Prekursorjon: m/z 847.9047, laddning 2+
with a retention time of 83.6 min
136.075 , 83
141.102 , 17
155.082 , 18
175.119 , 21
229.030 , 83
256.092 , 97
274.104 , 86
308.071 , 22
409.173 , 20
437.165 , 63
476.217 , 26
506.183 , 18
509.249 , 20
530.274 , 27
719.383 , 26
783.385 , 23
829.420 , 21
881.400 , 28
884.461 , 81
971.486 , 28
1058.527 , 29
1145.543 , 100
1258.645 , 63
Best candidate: DSAYISSSPLGSHQVF (90%)
Mods: none | Calculated monoisotopic mass: 1693.7948 Da | Mass error: +0.0 ppm | Backbone bonds with an ion: 7 of 15 | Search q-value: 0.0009 | Protein match: Protein TANC2 (TANC2, Q9HCD6) | Precursor neutral mass: 1693.795 Da
Annotation: 136.075 imm. Y | 256.092 b3-H2O | 274.104 b3 | 409.173 a4 | 437.165 b4 | 530.274 y4 | 884.461 y8 | 971.486 y9 | 1058.527 y10 | 1145.543 y11 | 1258.645 y12

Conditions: Sample: Homo sapiens. The enzyme used for digestion was trypsin. Fragmentation by HCD; spectra measured on Orbitrap Eclipse.